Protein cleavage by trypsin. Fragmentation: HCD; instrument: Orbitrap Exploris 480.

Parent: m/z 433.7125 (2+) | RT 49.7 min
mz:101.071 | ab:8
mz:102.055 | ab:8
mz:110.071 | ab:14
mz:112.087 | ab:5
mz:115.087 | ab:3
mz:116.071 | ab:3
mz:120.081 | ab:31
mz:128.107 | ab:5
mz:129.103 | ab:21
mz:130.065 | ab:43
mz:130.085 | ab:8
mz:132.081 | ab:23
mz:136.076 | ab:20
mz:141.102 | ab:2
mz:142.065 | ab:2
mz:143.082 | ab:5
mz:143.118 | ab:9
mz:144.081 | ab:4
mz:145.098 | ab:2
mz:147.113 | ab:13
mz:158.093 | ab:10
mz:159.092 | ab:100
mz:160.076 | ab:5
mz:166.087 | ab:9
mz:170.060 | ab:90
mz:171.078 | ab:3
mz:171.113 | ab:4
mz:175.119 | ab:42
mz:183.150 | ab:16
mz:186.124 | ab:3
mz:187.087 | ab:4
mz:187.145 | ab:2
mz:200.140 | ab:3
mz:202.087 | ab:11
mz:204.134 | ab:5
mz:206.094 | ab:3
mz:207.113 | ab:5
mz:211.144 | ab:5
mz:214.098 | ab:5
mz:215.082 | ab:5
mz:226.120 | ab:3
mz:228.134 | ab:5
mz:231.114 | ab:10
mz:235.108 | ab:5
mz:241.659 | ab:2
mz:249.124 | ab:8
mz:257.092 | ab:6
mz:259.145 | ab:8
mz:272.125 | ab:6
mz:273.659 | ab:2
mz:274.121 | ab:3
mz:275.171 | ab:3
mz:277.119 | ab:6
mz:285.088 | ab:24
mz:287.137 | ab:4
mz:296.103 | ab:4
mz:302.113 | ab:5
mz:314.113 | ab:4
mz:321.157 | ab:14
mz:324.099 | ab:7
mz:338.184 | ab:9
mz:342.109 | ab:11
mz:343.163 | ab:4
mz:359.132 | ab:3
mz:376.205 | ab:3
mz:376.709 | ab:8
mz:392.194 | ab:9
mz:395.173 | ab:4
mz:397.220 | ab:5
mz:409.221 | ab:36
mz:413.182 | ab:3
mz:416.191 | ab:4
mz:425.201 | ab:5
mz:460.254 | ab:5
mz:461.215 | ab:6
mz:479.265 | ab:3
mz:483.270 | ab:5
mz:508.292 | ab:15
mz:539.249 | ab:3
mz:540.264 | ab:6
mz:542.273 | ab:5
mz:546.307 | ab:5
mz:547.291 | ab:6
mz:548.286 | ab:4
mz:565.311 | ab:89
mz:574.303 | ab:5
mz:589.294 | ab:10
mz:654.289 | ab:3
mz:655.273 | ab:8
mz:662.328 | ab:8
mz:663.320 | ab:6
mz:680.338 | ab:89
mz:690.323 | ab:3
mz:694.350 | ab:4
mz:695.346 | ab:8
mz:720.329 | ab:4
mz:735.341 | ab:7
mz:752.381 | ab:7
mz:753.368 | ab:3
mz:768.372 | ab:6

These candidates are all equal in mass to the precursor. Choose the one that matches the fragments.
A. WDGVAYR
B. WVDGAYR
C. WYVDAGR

WDGVAYR, candidate A.

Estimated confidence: 99%
Peak identities: immonium R-NH3 at 112.087, immonium Y at 136.076, int. VA-CO at 143.118, y1-NH3 at 158.093, immonium W at 159.092, int. VA at 171.113, y1 at 175.119, int. AY-CO at 207.113, int. GVA at 228.134, int. AY at 235.108, int. DGV at 272.125, a2 at 274.121, b2 at 302.113, y2-NH3 at 321.157, y2 at 338.184, int. DGVA at 343.163, b3 at 359.132, y3-NH3 at 392.194, y3 at 409.221, parent-NH3^2+ at 425.201, y4 at 508.292, y5-NH3 at 548.286, y5 at 565.311, y6-H2O at 662.328, y6 at 680.338